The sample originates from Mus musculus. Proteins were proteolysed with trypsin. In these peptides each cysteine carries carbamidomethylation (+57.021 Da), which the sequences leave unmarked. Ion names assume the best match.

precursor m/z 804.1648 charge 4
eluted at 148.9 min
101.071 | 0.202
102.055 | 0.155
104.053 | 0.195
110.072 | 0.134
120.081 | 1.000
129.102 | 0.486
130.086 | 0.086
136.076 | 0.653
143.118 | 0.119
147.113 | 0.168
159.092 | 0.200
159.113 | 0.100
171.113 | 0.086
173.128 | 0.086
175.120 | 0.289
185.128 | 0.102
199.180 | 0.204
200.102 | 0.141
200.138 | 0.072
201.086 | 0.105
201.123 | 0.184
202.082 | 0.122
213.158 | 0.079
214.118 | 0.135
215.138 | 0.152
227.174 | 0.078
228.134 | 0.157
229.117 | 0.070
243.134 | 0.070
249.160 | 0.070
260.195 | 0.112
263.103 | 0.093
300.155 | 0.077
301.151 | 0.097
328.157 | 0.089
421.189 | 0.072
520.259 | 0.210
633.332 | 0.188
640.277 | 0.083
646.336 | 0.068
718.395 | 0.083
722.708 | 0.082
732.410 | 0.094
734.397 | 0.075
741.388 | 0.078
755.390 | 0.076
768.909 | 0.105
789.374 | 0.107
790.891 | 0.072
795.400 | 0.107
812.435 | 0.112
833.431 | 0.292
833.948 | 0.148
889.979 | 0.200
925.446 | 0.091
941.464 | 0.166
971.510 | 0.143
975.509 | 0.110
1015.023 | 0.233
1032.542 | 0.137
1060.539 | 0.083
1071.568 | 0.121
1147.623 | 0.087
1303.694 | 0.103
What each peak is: imm(Q) (101.07), imm(E) (102.06), imm(M) (104.05), y1-H2O (129.10), y1-NH3 (130.09), imm(Y) (136.08), y1 (147.11), b2 (202.08), y2 (260.20), internal VAE (300.16), y12++ (718.40), b7 (741.39), y13++ (768.91), b8-NH3 (795.40), b8 (812.44), y14++ (833.43), y15++ (889.98), b9 (941.46), y16++ (971.51), y17++ (1015.02), y18++ (1071.57)
Leading candidate: SNAQQIVAEMLSYLETADYSIREEIVLK
Match probability: 0.90
Chemical formula: C141H229N35O48S | Theoretical neutral mass: 3212.6275 Da | Share of listed intensity explained: 40% | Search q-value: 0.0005 | Source protein: AP-2 complex subunit alpha-2 (Ap2a2, P17427) | Measured neutral mass: 3212.630 Da | Order not shown by the fragments: S1-N2, A3-V7, A17-V26
Looks chimeric with: SVCETVLMDFDALVQAQTGLGTAAVIVMDR (4+, m/z 803.40): y1 (175.12), y3 (421.19), y6 (732.41), b7 (789.37), y10 (1032.54), y13 (1303.69)